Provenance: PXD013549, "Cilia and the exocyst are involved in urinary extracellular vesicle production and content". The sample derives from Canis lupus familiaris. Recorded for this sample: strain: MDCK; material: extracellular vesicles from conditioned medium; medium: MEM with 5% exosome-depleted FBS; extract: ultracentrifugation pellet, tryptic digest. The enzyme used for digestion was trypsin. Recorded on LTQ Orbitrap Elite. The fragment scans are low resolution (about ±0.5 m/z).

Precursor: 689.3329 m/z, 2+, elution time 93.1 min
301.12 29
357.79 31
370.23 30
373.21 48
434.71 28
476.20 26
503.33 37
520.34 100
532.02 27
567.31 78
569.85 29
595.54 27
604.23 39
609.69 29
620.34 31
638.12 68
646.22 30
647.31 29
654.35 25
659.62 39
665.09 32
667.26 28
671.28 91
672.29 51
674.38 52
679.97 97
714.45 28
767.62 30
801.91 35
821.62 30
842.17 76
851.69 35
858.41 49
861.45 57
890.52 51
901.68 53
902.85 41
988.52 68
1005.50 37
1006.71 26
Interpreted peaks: y3 = 373.21; y4 = 520.34; b7 = 858.41; y7 = 861.45; b8 = 1005.50
Peptide candidates:
#1 [Carbamidomethyl]-NC[Carbamidomethyl]GQLDIFPTR - doubtful, 35%